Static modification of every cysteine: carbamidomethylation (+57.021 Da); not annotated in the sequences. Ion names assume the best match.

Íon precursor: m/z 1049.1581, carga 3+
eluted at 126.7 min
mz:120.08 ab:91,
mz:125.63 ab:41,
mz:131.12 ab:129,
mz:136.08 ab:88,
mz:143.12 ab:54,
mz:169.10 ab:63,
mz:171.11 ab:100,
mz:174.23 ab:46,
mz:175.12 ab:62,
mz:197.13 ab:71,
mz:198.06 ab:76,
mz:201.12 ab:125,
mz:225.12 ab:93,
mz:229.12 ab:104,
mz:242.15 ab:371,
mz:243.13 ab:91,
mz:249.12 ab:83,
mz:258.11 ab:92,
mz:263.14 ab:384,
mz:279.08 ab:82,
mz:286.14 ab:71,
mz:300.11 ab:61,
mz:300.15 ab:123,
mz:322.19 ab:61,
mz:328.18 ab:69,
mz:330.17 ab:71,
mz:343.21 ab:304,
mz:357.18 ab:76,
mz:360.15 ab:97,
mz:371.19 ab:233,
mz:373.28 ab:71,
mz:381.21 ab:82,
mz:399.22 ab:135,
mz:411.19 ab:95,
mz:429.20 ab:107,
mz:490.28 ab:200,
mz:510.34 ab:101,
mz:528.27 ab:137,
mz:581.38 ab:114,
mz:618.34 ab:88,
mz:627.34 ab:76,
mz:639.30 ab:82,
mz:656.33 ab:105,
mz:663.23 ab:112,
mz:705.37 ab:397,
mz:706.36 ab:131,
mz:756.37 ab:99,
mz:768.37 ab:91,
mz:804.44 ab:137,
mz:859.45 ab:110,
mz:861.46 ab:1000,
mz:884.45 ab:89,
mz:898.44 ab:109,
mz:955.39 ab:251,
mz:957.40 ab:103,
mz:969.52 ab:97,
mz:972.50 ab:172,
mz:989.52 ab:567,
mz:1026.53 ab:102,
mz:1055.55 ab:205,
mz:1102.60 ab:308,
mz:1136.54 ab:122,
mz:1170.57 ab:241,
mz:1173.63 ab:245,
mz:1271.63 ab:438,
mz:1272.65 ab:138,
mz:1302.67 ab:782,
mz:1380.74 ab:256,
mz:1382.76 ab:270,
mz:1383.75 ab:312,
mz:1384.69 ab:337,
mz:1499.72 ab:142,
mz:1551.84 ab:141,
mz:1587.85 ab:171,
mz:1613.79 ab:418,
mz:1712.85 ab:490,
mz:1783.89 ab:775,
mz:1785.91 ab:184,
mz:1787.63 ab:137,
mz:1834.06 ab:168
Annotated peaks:
* 120.08 = imm(F)
* 136.08 = imm(Y)
* 175.12 = y1
* 279.08 = b2
* 286.14 = internal-GDI
* 300.15 = internal-LGE
* 343.21 = y3
* 429.20 = internal-DIEA
* 490.28 = y4
* 618.34 = y5
* 705.37 = y6
* 804.44 = y7
* 861.46 = y8
* 955.39 = b8
* 972.50 = y9-NH3
* 989.52 = y9
* 1102.60 = y10
* 1173.63 = y11
* 1302.67 = y12
Matches:
1. MM[Oxidation]LGEDYVITEEMGDIEALQGVSQFPAR (medium, 65%)
2. M[Oxidation]MLGEDYVITEEMGDIEALQGVSQFPAR (very low, 20%)
Precursor neutral mass: 3144.452 Da

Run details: The sample under study is from Staphylococcus aureus. Protein digestion was performed with trypsin. The peptides were measured on Orbitrap Fusion Lumos.